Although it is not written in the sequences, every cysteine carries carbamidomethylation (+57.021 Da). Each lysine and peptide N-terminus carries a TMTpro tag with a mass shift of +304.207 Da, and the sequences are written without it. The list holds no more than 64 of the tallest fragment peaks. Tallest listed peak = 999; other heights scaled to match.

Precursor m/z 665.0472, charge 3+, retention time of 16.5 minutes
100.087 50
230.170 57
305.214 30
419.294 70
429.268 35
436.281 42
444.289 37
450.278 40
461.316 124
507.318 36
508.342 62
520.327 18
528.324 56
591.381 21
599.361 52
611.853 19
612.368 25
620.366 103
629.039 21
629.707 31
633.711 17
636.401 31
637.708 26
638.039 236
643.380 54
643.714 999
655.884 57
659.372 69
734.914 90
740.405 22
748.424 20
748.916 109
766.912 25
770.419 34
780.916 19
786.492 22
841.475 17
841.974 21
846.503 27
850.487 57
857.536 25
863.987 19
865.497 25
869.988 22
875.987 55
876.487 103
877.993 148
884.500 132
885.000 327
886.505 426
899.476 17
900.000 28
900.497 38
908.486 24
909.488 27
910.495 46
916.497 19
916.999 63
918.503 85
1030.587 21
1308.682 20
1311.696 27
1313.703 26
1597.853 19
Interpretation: RPAGGRPSPSAM[Oxidation]GK
Match probability: 90%
Lower-ranked matches: n/a
Elemental formula: C72[13C]14H147N23[15N]4O24S; Calculated monoisotopic mass: 1992.1184 Da; Cleavages seen: 4 of 13; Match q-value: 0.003; Protein's organism: Homo sapiens; Measured neutral mass: 1992.120 Da
What each peak is: tag ion (305.214); b6++ (450.278); b1 (461.316); y2 (508.342); y3-CH4SO (591.381); p-CH4SO+++ (643.714); p-NH3+++ (659.372); y13-CH4SO++ (734.914); y13++ (766.912); y6-CH4SO (846.503); y6 (910.495); y8-CH4SO (1030.587)

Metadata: Digest: trypsin. Fragmentation: HCD.